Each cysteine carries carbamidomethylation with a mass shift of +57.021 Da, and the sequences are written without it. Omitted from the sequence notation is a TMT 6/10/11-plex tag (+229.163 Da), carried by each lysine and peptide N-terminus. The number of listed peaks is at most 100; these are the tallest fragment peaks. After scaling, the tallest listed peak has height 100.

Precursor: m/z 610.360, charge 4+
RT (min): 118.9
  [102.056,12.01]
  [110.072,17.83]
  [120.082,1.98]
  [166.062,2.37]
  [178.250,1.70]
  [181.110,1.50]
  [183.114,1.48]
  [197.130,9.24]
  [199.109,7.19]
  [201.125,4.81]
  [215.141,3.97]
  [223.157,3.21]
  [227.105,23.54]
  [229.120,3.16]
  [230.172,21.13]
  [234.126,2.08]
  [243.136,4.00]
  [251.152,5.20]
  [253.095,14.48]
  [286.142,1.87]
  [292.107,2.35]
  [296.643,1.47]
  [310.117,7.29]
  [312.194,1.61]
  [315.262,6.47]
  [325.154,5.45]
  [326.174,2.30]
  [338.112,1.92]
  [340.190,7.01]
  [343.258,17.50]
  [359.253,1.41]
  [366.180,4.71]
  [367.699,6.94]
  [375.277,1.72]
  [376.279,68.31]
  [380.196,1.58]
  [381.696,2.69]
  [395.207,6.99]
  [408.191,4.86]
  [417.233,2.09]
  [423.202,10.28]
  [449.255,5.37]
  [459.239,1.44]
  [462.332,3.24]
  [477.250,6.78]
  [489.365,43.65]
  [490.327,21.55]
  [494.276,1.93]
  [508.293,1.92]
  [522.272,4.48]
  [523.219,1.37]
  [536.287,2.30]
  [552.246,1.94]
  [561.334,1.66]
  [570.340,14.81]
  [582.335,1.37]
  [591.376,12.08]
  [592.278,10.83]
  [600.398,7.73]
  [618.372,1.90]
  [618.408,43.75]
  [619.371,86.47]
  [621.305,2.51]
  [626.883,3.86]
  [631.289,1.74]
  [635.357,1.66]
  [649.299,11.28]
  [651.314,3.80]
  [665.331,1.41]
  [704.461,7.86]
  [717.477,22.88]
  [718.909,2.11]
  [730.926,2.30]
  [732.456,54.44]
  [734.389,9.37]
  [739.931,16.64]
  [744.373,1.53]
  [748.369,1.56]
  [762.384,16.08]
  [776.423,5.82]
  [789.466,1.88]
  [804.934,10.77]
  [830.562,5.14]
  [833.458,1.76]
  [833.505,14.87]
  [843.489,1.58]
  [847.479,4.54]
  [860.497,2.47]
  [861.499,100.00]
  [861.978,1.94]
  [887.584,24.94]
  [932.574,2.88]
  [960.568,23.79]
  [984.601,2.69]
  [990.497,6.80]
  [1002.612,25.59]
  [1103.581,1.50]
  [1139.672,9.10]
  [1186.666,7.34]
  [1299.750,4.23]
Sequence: LFELEVPEIHDGLVEIK (99%)
Formula: C108[13C]8H186N22[15N]2O32; Theoretical neutral mass: 2437.3874 Da; Explained intensity: 87%; Cleavages seen: 15 of 16; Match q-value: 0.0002; Protein's organism: Desulfitobacterium hafniense; Residues the ladder does not order: P7-E8
Peaks accounted for: 376.279 = y(1), 489.365 = y(2), 618.408 = y(3), 717.477 = y(4), 830.562 = y(5), 887.584 = y(6), 1002.612 = y(7), 1139.672 = y(8), 570.340 = y(8)²⁺, 626.883 = y(9)²⁺, 739.931 = y(11)²⁺, 789.466 = y(12)²⁺, 343.258 = b(1), 490.327 = b(2), 619.371 = b(3), 732.456 = b(4), 861.499 = b(5), 960.568 = b(6), 1186.666 = b(8), 1299.750 = b(9), 718.909 = b(10)²⁺, 776.423 = b(11)²⁺, 804.934 = b(12)²⁺, 359.253 = y(1)-NH3, 600.398 = y(3)-H2O, 984.601 = y(7)-H2O, 561.334 = y(8)-H2O²⁺, 618.372 = y(9)-NH3²⁺, 730.926 = y(11)-H2O²⁺, 843.489 = b(5)-H2O, 315.262 = a(1), 462.332 = a(2), 591.376 = a(3), 704.461 = a(4), 833.505 = a(5), 932.574 = a(6), 197.130 = internal VP, 199.109 = internal PE-CO, 201.125 = internal EV-CO, 215.141 = internal EL-CO, 223.157 = internal IH-CO, 227.105 = internal PE, 229.120 = internal EV, 243.136 = internal EL, 251.152 = internal IH, 253.095 = internal HD, 286.142 = internal DGL, 310.117 = internal HDG, 326.174 = internal EVP, 340.190 = internal PEI, 366.180 = internal IHD, 380.196 = internal EIH, 423.202 = internal IHDG, 477.250 = internal PEIH, 592.278 = internal PEIHD, 649.299 = internal PEIHDG, 102.056 = imm(E), 110.072 = imm(H), 120.082 = imm(F), 230.172 = whole tag

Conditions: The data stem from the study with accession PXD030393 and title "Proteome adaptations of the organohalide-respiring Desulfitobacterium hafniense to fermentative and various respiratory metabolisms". Taxonomy: Desulfitobacterium hafniense DCB-2. Conditions of this sample: strain: DCB-2; material: cells; extract: OFF-Gel peptide fraction; fraction: 01. The protease used was trypsin. The instrument was Orbitrap Fusion Lumos, and the fragmentation method was HCD.